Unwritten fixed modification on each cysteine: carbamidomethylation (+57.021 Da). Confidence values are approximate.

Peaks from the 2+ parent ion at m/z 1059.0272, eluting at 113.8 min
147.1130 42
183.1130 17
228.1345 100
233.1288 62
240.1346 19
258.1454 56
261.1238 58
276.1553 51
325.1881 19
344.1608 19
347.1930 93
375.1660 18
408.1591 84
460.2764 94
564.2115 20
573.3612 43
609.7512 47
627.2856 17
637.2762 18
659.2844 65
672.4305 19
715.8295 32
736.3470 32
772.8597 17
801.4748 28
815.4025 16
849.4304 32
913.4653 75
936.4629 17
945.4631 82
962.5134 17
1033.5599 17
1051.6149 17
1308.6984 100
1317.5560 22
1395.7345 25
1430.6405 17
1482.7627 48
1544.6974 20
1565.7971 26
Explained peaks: y1 = 147.11 | b2 = 228.13 | PY-28 internal = 233.13 | y2-18 = 258.15 | PY internal = 261.12 | y2 = 276.16 | b3 = 325.19 | y3 = 347.19 | NPY internal = 375.17 | PYM(+15.99) internal = 408.16 | y4 = 460.28 | y5 = 573.36 | PCHIE internal = 637.28 | y6 = 672.43 | PCHIEV internal = 736.35 | y7 = 801.47 | y14^2+ = 815.40 | y16-64^2+ = 913.47 | y16-18^2+ = 936.46 | y16^2+ = 945.46 | y9 = 1051.61 | y11 = 1308.70 | y12 = 1395.73 | y13 = 1482.76 | b13 = 1544.70 | y14-64 = 1565.80
Best hit: INPYM(+15.99)SSPCHIEVILAEK [99%]
Molecular formula: C93H149N23O29S2
Calculated monoisotopic mass: 2116.0333 Da
Error: +3.1 ppm
Share of listed intensity explained: 78%
Backbone bonds with an ion: 14 of 17
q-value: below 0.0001
Source protein: Large ribosomal subunit protein uL22 (rpl-17, Q9BL19)
Species: Caenorhabditis elegans
Observed mass: 2116.040 Da
Residues whose order the peaks leave open: I1-N2, P8-C9, H10-I11

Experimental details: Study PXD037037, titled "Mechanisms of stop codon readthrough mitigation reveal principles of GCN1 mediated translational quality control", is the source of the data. The study covers Caenorhabditis elegans and Homo sapiens. Enzymatic digestion was performed using trypsin. Mass spectrometer Q Exactive HF, fragmentation HCD.